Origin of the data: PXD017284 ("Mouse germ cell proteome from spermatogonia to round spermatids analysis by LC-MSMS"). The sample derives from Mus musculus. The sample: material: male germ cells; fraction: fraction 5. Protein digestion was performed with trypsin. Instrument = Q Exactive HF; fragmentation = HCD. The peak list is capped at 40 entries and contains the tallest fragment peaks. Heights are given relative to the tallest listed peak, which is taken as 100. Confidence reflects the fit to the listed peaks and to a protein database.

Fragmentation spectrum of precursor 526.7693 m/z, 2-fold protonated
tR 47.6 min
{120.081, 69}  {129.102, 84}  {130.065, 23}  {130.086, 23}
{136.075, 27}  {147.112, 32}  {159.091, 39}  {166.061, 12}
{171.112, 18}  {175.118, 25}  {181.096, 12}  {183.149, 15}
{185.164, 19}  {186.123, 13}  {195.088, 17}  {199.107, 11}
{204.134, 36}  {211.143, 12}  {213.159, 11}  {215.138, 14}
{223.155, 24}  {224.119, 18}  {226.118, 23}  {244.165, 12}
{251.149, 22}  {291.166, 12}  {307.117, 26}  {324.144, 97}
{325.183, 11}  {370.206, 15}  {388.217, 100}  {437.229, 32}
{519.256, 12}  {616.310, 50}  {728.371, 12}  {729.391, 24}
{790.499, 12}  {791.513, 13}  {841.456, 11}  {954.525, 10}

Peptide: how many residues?
Peptide length = 9 residues.

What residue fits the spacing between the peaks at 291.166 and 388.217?
Taking the difference yields 97.051, in agreement with proline (P), residue mass 97.053.

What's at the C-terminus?
Lysine, symbol K.

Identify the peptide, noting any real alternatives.
WHIPMPSGK
Certainty: high
Close rivals: none found

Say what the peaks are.
147.112 y1+ +K; 204.134 y2+ +G; 291.166 y3+ +S; 388.217 y4+ +P; 519.256 y5+ +M; 616.310 y6+ +P; 729.391 y7+ +I; 324.144 b2+ +WH; 437.229 b3+ +I; 129.102 y1-H2O+; 130.086 y1-NH3+; 186.123 y2-H2O+; 370.206 y4-H2O+; 183.149 int(IP-CO); 211.143 int(IP); 223.155 int(HI-CO); 251.149 int(HI); 159.091 imm W